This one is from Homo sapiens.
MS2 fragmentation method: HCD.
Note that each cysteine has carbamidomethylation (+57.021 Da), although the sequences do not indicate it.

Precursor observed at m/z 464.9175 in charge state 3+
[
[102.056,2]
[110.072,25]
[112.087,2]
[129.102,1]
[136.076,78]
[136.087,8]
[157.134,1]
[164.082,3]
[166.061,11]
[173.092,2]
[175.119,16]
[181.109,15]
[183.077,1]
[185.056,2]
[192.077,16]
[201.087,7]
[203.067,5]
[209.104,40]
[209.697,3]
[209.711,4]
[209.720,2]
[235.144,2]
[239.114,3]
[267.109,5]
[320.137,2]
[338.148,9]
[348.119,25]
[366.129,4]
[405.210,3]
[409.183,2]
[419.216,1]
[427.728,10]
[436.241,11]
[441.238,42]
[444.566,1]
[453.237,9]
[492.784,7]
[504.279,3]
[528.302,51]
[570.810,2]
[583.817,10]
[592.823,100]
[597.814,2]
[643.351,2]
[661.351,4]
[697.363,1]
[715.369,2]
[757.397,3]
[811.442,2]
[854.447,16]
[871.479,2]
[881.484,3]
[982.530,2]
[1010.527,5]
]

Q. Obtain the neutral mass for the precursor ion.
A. 1391.731 Da, i.e. (m/z − 1.00728) × 3.

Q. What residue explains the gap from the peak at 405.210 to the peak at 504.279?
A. For a gap of 99.069, the match is valine (V), with residue mass 99.068.

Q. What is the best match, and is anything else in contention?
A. AHEALPNRVTER
Estimated probability: 99%

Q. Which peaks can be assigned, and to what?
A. 102.056 Imm-E; 110.072 Imm-H; 112.087 Imm-R-NH3; 173.092 internal EA-CO; 175.119 y1+; 181.109 a2+; 183.077 internal EA-H2O; 201.087 internal EA; 209.104 b2+; 239.114 internal HE-CO; 267.109 internal HE; 320.137 b3-H2O+; 338.148 b3+; 405.210 y3+; 409.183 b4+; 427.728 y7-NH3++; 436.241 y7++; 441.238 y11+++; 492.784 y8++; 504.279 y4+; 528.302 y9++; 583.817 y10-H2O++; 592.823 y10++; 643.351 y5-NH3+; 661.351 y11++; 697.363 internal PNRVTE; 757.397 y6-NH3+; 854.447 y7-NH3+; 871.479 y7+